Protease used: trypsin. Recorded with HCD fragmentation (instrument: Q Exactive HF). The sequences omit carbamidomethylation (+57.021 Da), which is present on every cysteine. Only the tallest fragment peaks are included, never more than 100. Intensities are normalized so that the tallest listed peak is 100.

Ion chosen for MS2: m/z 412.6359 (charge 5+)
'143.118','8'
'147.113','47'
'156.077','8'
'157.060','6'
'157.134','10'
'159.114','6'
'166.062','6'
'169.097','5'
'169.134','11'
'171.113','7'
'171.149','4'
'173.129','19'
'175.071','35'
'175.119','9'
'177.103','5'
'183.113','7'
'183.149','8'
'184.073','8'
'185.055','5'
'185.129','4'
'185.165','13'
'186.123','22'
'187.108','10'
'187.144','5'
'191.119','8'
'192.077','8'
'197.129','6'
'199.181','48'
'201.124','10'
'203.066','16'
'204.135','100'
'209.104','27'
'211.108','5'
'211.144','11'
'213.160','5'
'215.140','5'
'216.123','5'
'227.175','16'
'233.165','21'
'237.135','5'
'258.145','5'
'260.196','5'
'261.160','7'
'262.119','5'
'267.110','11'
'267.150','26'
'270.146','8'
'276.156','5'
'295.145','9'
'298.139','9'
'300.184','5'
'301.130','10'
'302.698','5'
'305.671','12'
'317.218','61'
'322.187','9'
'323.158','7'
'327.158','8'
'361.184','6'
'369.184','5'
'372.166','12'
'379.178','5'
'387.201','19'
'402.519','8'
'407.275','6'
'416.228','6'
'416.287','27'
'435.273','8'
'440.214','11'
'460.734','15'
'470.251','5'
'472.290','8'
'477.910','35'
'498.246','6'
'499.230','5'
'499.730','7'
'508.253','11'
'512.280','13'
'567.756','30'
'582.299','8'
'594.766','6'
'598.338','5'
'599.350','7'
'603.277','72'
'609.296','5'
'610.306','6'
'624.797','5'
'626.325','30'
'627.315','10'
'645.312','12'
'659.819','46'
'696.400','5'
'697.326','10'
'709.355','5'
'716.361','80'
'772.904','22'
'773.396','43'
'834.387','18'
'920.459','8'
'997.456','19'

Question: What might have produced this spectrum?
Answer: LLAHYHDNVRPDIVVLGK
Match probability: 99%
Competing matches: n/a

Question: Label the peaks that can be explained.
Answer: y1 147.113, y2 204.135, y3 317.218, y3++ 159.114, y4 416.287, b2 227.175, b4 435.273, b5 598.338, b12++ 716.361, b12+++ 477.910, b13++ 772.904, y2-H2O 186.123, y2-NH3 187.108, a2 199.181, a4 407.275, int(LAH) 322.187, int(AHY) 372.166
Probably co-isolated: DSLFFNVHEK (3+, m/z 412.54): b2 203.066, y2 276.156, y4 512.280, y5 626.325, y6 773.396, y7 920.459